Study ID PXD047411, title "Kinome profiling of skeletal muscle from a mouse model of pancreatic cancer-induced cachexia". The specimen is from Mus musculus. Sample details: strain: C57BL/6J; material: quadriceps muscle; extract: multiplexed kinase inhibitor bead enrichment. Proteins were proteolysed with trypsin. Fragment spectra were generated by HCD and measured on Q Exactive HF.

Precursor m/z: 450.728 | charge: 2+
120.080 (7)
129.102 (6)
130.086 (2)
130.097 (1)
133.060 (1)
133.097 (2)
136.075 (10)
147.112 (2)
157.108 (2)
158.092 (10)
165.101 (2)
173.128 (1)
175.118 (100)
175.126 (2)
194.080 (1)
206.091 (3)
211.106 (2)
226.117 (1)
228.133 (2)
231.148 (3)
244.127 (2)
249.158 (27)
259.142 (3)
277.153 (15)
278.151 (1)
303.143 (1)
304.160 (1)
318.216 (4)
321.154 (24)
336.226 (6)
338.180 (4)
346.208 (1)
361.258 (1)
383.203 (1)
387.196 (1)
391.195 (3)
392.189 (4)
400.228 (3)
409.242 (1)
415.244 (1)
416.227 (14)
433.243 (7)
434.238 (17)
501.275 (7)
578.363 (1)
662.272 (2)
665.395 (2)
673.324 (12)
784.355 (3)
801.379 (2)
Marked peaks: 175.118 [y1 +R], 400.228 [y3 +PQ], 501.275 [y4 +T], 673.324 [y6 +GD], 801.379 [y7 +Q], 228.133 [b2 +VQ], 157.108 [y1-18], 158.092 [y1-17], 383.203 [y3-17], 784.355 [y7-17], 392.189 [y7-18^2], 211.106 [b2-17], 226.117 [internal PQ]
Proposed peptide: VQGDTPQR
Confidence: 98%
Molecular formula: C36H61N13O14
Share of listed intensity explained: 45%
Cleavages seen: 5 of 7
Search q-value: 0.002
Neutral mass: 899.441 Da